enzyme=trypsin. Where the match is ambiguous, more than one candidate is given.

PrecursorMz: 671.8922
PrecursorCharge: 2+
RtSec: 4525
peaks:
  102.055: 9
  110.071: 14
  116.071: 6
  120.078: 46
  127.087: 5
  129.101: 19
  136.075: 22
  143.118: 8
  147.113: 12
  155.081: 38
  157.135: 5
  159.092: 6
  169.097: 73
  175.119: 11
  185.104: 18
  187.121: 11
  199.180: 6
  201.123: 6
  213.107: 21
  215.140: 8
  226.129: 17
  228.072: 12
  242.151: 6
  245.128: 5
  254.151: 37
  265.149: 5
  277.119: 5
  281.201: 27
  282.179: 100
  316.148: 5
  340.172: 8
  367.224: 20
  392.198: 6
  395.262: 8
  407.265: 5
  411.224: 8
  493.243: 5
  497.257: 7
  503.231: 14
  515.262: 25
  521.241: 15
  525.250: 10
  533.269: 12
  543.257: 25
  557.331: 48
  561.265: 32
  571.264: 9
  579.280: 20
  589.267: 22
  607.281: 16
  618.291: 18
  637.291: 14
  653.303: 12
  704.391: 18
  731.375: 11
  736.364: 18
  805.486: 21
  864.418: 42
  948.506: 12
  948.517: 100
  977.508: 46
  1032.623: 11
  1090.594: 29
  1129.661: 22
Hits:
- PALLPFFPEIAK | 99%
Modifications: none
Calculated monoisotopic mass: 1341.7697 Da
Error: +0.1 ppm
Explained intensity: 40%
Cleavages seen: 6 of 11
Measured neutral mass: 1341.770 Da
Specificity: one end was not made by the enzyme
Fragment assignments:
* 102.055 = immonium E
* 120.078 = immonium F
* 129.101 = y1-H2O
* 147.113 = y1
* 169.097 = b2
* 201.123 = y2-NH3
* 282.179 = b3
* 392.198 = int. PFF
* 395.262 = b4
* 411.224 = int. PEIA
* 521.241 = int. FFPE
* 557.331 = y5
* 618.291 = int. PFFPE
* 704.391 = y6
* 731.375 = int. PFFPEI
* 948.517 = y8